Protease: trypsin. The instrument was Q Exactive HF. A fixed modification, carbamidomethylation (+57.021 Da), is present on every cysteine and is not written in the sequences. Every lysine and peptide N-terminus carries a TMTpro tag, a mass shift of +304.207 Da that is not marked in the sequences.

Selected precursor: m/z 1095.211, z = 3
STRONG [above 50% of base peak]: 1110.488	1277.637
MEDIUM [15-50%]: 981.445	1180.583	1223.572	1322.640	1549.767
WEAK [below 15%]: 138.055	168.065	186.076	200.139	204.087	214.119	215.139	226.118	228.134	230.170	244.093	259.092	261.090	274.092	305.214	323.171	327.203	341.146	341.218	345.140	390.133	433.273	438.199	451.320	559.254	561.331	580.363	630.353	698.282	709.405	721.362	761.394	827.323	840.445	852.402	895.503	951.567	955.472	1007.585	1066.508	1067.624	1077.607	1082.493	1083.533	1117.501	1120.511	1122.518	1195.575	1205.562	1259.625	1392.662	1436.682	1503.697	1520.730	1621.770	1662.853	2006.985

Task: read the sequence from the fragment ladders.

Precursor neutral mass is 3282.611 Da (m/z 1095.211, charge state 3+).

y series, read from the C-terminus, beginning at water plus a proton (19.018):
y1 451.320: +432.302 = K(+304.21)
y2 580.363: +129.043 = E
y3 709.405: +129.042 = E
y4 840.445: +131.040 = M
y5 955.472: +115.027 = D
y6 1083.533: +128.061 = Q
y7 1180.583: +97.050 = P
y8 1277.637: +97.054 = P
y9 1392.662: +115.025 = D
y10 1520.730: +128.068 = Q
y11 1621.770: +101.040 = T
Gap from the last y ion to MH+: 1661.85 = residues left unassigned

From a start of one proton (1.007), the b ions read from the N-terminal end:
b1 433.273: +432.266 = Q with the terminal +304.21
b2 561.331: +128.058 = Q
b3 721.362: +160.031 = C(+57.02)
b4 852.402: +131.040 = M
b5 981.445: +129.043 = E
b6 1110.488: +129.043 = E
b7 1223.572: +113.084 = L/I
b8 1322.640: +99.068 = V
b9 1436.682: +114.042 = N
b10 1549.767: +113.085 = L/I
b11 1662.853: +113.086 = L/I
b 2006.985: +344.132 = residues left unassigned

Result: QQCMEELVNLITQDPPQDMEEK, 3282.607 Da (calculated). The mass differences alone cannot distinguish L from I.

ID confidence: 0.99
Labelled peaks: 200.139 -> internal NL-CO | 214.119 -> internal VN | 215.139 -> internal IT | 226.118 -> internal PQ | 228.134 -> internal NL | 244.093 -> internal QD | 259.092 -> internal EE | 261.090 -> internal ME | 305.214 -> intact tag | 323.171 -> internal PPQ | 327.203 -> internal LVN | 341.146 -> internal QDP | 341.218 -> internal NLI | 345.140 -> internal TQD | 390.133 -> internal MEE | 433.273 -> b1 | 438.199 -> internal QDPP | 451.320 -> y1 | 561.331 -> b2 | 580.363 -> y2 | 698.282 -> internal PPQDME | 709.405 -> y3 | 721.362 -> b3 | 840.445 -> y4 | 852.402 -> b4 | 955.472 -> y5 | 981.445 -> b5 | 1066.508 -> y6-NH3 | 1082.493 -> a6 | 1083.533 -> y6 | 1110.488 -> b6 | 1180.583 -> y7 | 1195.575 -> a7 | 1205.562 -> b7-H2O | 1223.572 -> b7 | 1259.625 -> y8-H2O | 1277.637 -> y8 | 1322.640 -> b8 | 1392.662 -> y9 | 1436.682 -> b9 | 1503.697 -> y10-NH3 | 1520.730 -> y10 | 1549.767 -> b10 | 1621.770 -> y11 | 1662.853 -> b11 | 2006.985 -> b14